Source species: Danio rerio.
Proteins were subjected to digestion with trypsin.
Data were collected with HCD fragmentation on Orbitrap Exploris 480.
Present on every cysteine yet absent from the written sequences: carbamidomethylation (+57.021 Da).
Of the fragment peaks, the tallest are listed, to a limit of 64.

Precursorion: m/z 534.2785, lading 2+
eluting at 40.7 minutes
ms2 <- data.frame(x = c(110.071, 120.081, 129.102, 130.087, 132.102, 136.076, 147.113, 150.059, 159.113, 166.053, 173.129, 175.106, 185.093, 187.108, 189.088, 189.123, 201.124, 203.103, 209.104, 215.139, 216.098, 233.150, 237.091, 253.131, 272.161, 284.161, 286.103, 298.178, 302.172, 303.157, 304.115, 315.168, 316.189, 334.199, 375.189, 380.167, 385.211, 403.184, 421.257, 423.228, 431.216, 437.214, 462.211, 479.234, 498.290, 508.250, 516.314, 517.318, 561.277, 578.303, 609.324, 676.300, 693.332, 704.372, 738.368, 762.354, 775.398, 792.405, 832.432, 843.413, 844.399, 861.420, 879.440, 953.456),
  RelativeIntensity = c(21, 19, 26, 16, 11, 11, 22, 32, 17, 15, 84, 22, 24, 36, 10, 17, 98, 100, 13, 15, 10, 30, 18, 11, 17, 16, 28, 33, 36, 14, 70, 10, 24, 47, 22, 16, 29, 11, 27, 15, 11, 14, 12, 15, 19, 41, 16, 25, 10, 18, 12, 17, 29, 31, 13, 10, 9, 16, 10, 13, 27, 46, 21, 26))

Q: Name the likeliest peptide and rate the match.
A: QNHVVDVSVA
Match probability: 0.99

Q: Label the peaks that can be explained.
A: 110.071 is imm. H, 189.123 is y(2), 380.167 is b(3), 431.216 is b(8)-H2O 2+, 462.211 is b(4)-NH3, 479.234 is b(4), 561.277 is b(5)-NH3, 578.303 is b(5), 676.300 is b(6)-NH3, 693.332 is b(6), 792.405 is b(7), 861.420 is b(8)-H2O, 879.440 is b(8)

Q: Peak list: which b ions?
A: b3, b4, b5, b6, b7 and b8.

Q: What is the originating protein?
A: Acetyltransferase component of pyruvate dehydrogenase complex (dlat, Q804C3), residues 510 to 519.

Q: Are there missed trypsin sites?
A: No missed cleavages.

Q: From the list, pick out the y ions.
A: y2.